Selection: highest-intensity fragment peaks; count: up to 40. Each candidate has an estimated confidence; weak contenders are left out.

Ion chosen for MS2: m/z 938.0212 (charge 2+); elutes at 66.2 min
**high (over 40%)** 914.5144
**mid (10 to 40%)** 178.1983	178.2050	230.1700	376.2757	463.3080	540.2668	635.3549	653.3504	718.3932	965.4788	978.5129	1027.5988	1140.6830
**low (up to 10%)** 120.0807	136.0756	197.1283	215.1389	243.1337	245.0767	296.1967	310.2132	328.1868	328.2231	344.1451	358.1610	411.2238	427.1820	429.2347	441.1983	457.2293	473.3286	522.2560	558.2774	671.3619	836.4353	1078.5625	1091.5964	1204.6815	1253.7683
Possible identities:
1. EDVLTLLLPVM(+15.99)GDSK(+229.16), 0.98
Mods: oxidation on M11 and a TMT 6/10/11-plex tag on K15; Mass error: +0.3 ppm; Share of listed intensity explained: 71%; Protein: 26S proteasome non-ATPase regulatory subunit 2 (Psmd2, Q8VDM4); Residues: 495-509
Annotated peaks: y1 +K(+229.16) = 376.2757, y2 +S = 463.3080, y4 +GD = 635.3549, y7 +PVM(+15.99) = 978.5129, y8 +L = 1091.5964, y9 +L = 1204.6815, b2 +ED = 245.0767, b3 +V = 344.1451, b4 +L = 457.2293, b5 +T = 558.2774, b6 +L = 671.3619, y5-CH4SO = 718.3932, y7-CH4SO = 914.5144, y8-CH4SO = 1027.5988, y9-CH4SO = 1140.6830, y10-CH4SO = 1253.7683, b5-H2O = 540.2668, b6-H2O = 653.3504, a4 = 429.2347, int. LPV = 310.2132, int. DVL = 328.1868, int. LTL = 328.2231, tag ion = 230.1700

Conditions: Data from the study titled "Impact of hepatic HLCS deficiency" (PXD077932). The sample derives from Mus musculus. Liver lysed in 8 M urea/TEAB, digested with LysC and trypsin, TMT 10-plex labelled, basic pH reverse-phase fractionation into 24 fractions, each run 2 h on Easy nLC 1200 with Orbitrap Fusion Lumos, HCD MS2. enzyme=trypsin. MS instrument: Orbitrap Fusion Lumos | fragmentation: HCD.